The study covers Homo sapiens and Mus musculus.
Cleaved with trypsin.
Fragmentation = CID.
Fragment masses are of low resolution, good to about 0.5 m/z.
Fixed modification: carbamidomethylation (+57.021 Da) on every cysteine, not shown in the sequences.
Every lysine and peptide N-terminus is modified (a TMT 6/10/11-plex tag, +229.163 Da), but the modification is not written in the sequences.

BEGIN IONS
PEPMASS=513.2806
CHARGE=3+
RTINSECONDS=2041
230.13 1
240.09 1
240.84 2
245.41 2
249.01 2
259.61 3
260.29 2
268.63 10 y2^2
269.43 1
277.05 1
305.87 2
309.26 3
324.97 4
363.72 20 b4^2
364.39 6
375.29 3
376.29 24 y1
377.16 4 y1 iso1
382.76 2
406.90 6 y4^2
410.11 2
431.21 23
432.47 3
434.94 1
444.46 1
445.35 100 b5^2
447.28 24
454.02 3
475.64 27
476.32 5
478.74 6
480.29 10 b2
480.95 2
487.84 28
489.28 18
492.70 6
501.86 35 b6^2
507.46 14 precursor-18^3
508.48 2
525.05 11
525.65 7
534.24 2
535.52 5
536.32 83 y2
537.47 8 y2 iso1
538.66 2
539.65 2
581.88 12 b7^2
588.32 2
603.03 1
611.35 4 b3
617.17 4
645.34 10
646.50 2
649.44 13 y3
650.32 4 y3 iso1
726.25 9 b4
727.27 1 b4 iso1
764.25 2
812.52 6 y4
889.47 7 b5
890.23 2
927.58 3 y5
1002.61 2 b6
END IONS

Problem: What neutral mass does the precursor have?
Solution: The value is 1536.820 Da, the product of (m/z − 1.00728) and 3.

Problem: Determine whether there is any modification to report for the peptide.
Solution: The answer is no.

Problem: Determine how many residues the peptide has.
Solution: 8 residues long.

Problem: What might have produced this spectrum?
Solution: IHMDYICK [99%]

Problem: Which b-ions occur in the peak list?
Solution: b2, b3, b4, b5, b6 and b7.

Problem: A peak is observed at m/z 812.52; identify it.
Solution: Peak m/z 812.52 -> y4: the last 4 residues (YICK), charge 1+.

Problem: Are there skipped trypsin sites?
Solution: Missed cleavages: none.